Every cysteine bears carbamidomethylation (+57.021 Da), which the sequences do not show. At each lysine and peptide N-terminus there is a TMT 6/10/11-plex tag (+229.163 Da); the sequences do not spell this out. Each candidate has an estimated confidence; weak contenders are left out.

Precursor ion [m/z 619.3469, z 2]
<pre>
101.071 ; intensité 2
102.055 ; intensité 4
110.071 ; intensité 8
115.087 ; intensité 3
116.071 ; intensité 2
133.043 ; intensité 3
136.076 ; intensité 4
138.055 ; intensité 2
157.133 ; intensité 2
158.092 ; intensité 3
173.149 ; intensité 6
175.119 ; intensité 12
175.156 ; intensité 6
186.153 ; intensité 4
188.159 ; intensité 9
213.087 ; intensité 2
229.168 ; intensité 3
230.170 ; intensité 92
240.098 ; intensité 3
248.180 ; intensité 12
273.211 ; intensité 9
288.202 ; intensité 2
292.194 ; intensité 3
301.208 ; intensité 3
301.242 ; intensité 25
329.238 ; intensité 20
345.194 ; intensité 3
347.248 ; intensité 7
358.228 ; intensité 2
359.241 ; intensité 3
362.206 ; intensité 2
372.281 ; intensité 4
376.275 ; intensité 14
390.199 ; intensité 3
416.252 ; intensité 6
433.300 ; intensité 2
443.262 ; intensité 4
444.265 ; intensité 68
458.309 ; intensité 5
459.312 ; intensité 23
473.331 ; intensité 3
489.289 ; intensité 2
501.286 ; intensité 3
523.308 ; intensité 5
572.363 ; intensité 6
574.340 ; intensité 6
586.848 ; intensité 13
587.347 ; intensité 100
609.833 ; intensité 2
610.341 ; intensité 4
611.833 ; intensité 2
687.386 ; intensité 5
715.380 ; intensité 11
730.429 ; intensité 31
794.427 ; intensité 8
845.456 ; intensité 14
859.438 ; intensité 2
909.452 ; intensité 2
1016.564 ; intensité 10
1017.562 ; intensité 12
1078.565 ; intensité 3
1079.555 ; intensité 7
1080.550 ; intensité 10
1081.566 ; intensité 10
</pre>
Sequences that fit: {"VN(deam)GVDM(ox)K": "99%"}
Formula: C47[13C]8H94N10[15N]2O17S
Calculated mass: 1236.6790 Da
Protein: Fc gamma binding protein (FCGBP, A0A3Q2I7S8)
Measured neutral mass: 1236.679 Da
Assigned peaks:
m/z 587.347: precursor-CH4SO++
m/z 230.170: cleaved tag
m/z 444.265: b2+
m/z 730.429: y5-CH4SO+
m/z 301.242: a1+
m/z 459.312: y2-CH4SO+
m/z 329.238: b1+
m/z 376.275: y1+
m/z 845.456: y6-CH4SO+
m/z 715.380: b5+
m/z 794.427: y5+
m/z 574.340: y3-CH4SO+
m/z 523.308: y2+
m/z 687.386: a5+
m/z 610.341: precursor-H2O++
m/z 501.286: b3+
m/z 909.452: y6+

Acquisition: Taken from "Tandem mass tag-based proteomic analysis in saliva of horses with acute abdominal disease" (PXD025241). In terms of species, the sample is from Equus caballus. Proteins were proteolysed with trypsin. These spectra were measured on Q Exactive Plus.